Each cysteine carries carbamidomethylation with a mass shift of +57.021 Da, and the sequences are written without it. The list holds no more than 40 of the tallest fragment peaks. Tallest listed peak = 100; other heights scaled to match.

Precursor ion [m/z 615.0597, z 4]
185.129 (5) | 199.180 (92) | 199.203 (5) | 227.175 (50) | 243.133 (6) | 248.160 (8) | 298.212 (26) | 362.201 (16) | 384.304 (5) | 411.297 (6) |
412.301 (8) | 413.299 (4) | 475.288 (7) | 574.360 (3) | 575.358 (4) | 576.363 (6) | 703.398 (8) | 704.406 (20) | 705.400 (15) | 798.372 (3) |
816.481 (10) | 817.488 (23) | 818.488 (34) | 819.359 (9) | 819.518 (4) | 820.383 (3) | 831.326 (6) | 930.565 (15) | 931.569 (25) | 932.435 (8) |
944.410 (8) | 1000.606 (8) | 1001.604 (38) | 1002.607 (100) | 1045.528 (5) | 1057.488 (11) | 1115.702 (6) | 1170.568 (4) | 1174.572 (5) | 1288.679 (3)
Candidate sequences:
1. LLFGHSTEGDILELIDGHFDTK 0.90
Mods: none | Formula: C111H169N27O36 | Calculated mass: 2456.2224 Da | Precursor mass error: -5.1 ppm | Intensity explained: 31% | Cleavages seen: 8 of 21 | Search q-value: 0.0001 | Protein match: Enolase-phosphatase E1 (Enoph1, A0A9J7KBK7) | Protein's organism: Cricetulus griseus | Neutral mass: 2456.210 Da | Residues the ladder does not order: F3-D10, D16-D20, T21-K22
Explained peaks:
185.129 (5) n/a | 199.180 (92) a2 | 199.203 (5) n/a | 227.175 (50) b2 | 243.133 (6) n/a | 248.160 (8) y2 | 298.212 (26) n/a | 362.201 (16) n/a | 384.304 (5) n/a | 411.297 (6) n/a |
412.301 (8) n/a | 413.299 (4) n/a | 475.288 (7) n/a | 574.360 (3) n/a | 575.358 (4) n/a | 576.363 (6) n/a | 703.398 (8) n/a | 704.406 (20) n/a | 705.400 (15) n/a | 798.372 (3) n/a |
816.481 (10) n/a | 817.488 (23) n/a | 818.488 (34) n/a | 819.359 (9) y7 | 819.518 (4) n/a | 820.383 (3) n/a | 831.326 (6) n/a | 930.565 (15) n/a | 931.569 (25) n/a | 932.435 (8) y8 |
944.410 (8) n/a | 1000.606 (8) n/a | 1001.604 (38) n/a | 1002.607 (100) n/a | 1045.528 (5) y9 | 1057.488 (11) b10 | 1115.702 (6) n/a | 1170.568 (4) b11 | 1174.572 (5) y10 | 1288.679 (3) n/a
Further peaks fit a co-eluting peptide: LIALLEVLSQK (2+), giving b3 298.212, y3 362.201, b4 411.297, y4 475.288, y6 703.398, y7 816.481, y9 1000.606

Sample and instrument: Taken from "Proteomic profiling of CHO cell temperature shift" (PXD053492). Sample organism: Cricetulus griseus. Sample conditions: strain: CHO-K1 (monoclonal antibody producing); material: cells; medium: SFM-II; treatment: 37 °C (no shift). enzyme=trypsin. MS instrument: Orbitrap Eclipse | fragmentation: HCD.